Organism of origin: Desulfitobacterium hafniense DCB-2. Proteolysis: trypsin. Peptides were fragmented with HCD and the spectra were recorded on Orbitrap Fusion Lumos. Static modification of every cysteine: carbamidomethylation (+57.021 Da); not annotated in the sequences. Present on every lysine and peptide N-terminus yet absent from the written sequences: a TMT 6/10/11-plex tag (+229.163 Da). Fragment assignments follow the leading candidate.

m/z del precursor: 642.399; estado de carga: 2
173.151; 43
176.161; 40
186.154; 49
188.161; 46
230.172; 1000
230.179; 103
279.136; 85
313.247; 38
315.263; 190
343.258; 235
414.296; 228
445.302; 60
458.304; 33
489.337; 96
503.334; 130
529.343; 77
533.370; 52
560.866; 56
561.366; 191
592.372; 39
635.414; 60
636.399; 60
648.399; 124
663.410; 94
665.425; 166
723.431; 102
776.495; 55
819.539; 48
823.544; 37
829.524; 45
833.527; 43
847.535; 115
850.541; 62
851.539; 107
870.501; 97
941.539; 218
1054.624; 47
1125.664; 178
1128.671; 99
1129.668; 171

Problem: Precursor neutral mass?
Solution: 1282.783 Da, calculated as (m/z − 1.00728) × 2.

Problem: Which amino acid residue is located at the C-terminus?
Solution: The residue is tyrosine (Y).

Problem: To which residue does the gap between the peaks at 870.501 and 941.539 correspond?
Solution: The step is 71.038; alanine (A) has residue mass 71.037 and matches it.

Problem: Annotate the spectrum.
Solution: whole tag at 230.172, y(2) at 279.136, a(1) at 315.263, b(1) at 343.258, b(2) at 414.296, b(5)^2 at 503.334, a(3) at 533.370, b(3) at 561.366, FSK internal at 592.372, y(3) at 636.399, b(4) at 648.399, AFSK internal at 663.410, y(4) at 723.431, y(5) at 870.501, y(6) at 941.539

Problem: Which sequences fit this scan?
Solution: IAFSKPY
Confidence in the match: high, 98%

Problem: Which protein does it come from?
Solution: Extracellular solute-binding protein family 3 (Dhaf_4550, B8FWQ3), residues 124 to 130.